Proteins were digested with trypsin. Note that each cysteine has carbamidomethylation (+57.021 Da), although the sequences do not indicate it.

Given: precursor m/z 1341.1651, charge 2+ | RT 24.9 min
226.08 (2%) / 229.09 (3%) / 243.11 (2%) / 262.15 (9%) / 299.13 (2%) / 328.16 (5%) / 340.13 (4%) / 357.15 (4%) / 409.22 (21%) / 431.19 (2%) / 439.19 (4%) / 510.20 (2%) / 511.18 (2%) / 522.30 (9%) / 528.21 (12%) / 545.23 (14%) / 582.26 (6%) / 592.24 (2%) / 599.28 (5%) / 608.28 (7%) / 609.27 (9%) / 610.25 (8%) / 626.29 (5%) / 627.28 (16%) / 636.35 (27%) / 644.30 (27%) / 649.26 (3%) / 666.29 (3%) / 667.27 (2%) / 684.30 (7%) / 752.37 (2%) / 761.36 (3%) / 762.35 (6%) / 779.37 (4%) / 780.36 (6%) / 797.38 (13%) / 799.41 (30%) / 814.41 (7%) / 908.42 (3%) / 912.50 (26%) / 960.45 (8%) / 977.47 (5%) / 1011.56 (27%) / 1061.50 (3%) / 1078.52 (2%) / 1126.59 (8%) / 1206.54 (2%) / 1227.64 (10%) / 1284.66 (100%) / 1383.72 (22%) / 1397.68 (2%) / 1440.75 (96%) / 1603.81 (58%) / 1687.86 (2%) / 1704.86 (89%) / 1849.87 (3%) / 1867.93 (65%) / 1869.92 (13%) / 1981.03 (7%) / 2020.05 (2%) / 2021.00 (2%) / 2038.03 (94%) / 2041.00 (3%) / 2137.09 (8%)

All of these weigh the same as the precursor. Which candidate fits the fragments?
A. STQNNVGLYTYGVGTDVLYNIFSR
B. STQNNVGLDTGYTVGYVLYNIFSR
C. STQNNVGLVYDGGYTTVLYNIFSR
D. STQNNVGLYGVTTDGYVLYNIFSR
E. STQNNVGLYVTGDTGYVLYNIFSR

A
Per candidate, the matched b and y ions number 25 for A, 15 for B, 15 for C, 17 for D and 17 for E.

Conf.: secure
Matched peaks: 229.09: int(NN) | 243.11: int(QN) | 262.15: y2 | 299.13: b3-H2O | 328.16: int(NNV) | 357.15: int(QNN) | 409.22: y3 | 431.19: b4 | 522.30: y4 | 528.21: b5-NH3 | 545.23: b5 | 626.29: b6-H2O | 627.28: b6-NH3 | 636.35: y5 | 644.30: b6 | 684.30: b7-NH3 | 797.38: b8-NH3 | 799.41: y6 | 814.41: b8 | 912.50: y7 | 960.45: b9-NH3 | 977.47: b9 | 1011.56: y8 | 1061.50: b10-NH3 | 1078.52: b10 | 1126.59: y9 | 1227.64: y10 | 1284.66: y11 | 1383.72: y12 | 1397.68: b13 | 1440.75: y13 | 1603.81: y14 | 1704.86: y15 | 1867.93: y16 | 1981.03: y17 | 2021.00: y18-NH3 | 2038.03: y18 | 2137.09: y19